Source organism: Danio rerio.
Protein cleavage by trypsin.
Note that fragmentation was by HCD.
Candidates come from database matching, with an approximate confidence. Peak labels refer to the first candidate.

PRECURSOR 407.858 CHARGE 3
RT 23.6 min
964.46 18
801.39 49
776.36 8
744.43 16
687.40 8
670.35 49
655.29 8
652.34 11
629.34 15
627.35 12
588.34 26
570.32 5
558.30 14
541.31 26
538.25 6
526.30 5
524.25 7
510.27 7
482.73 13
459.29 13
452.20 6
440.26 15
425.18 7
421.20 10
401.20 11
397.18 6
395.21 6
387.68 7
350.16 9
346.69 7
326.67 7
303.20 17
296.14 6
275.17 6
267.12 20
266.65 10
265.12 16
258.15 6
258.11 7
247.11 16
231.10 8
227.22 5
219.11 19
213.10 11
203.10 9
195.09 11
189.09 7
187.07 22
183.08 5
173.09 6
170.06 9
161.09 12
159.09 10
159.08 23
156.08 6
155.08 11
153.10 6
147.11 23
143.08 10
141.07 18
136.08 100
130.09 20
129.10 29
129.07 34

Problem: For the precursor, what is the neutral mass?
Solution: Neutral mass: 1220.552 Da; formula: (m/z − 1.00728) × 3.

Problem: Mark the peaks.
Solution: 147.11 -> y1, 303.20 -> y3, 440.26 -> y4, 541.31 -> y5, 670.35 -> y6, 801.39 -> y7, 401.20 -> y7^2+, 964.46 -> y8, 482.73 -> y8^2+, 129.07 -> b2, 258.11 -> b3, 129.10 -> y1-H2O, 130.09 -> y1-NH3, 652.34 -> y6-H2O, 326.67 -> y6-H2O^2+, 538.25 -> y9-H2O^2+, 159.08 -> int(GE-CO), 187.07 -> int(GE), 195.09 -> int(HG), 203.10 -> int(ET-CO), 231.10 -> int(ET), 296.14 -> int(THG), 395.21 -> int(THGV), 425.18 -> int(ETHG), 136.08 -> imm Y

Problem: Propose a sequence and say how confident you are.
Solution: AGEYMETHGVK, confident, 99%

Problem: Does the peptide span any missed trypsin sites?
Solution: Count: 0.

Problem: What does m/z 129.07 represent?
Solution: The ion observed at m/z 129.07 is b2. It represents the first 2 residues (AG), charge 1+.

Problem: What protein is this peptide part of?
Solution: thioredoxin-disulfide reductase (NADPH) (txnrd3, A0A8M1PCD1), residues 339 to 349.

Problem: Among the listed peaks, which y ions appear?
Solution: y1, y3, y4, y5, y6, y7 and y8.